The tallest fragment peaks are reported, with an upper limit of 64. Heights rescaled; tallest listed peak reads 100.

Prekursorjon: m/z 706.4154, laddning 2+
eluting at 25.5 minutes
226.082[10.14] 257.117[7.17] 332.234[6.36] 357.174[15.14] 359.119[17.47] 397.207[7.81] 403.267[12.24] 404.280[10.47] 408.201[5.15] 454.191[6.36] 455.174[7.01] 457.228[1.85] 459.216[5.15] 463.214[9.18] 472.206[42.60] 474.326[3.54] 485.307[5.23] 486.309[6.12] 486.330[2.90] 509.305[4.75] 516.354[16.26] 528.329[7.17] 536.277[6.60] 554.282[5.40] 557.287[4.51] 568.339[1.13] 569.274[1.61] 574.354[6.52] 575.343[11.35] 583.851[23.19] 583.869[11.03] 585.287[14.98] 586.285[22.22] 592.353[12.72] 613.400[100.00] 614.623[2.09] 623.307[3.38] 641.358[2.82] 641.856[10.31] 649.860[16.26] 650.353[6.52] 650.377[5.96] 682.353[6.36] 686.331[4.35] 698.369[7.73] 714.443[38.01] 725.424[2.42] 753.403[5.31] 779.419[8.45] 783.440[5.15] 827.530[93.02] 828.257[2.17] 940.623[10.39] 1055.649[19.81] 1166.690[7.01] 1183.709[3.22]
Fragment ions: 613.400 = y6, 827.530 = y8, 472.206 = b4, 714.443 = y7, 583.851 = y11-NH3++, 1055.649 = y10, 359.119 = DQD internal, 516.354 = y5, 649.860 = y12++, 357.174 = b3, 585.287 = b5, 592.353 = y11++, 403.267 = y4, 940.623 = y9, 698.369 = b6, 528.329 = y10++, 455.174 = b4-NH3, 1166.690 = y11-NH3, 332.234 = y3, 454.191 = b4-H2O, 1183.709 = y11, 641.358 = y12-NH3++
Candidate: LDQDILTPLAGKK
How sure: 99%
Theoretical neutral mass: 1410.8082 Da | Precursor error: +5.7 ppm | Matched intensity: 69% | Bonds covered: 10 of 12 | Residues the ladder does not order: G11-K13

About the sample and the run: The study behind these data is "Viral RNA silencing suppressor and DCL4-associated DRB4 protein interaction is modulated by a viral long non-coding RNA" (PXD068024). The sample was taken from Nicotiana benthamiana. Conditions of this sample: material: leaf; treatment: TurboID-EYFP-p14 (bait); extract: streptavidin enrichment of biotinylated proteins; dose: 200 µM biotin; time: 40 h post-infiltration plus 6 h biotin; method: timsTOF Pro 2, DDA. The proteins underwent trypsin digestion.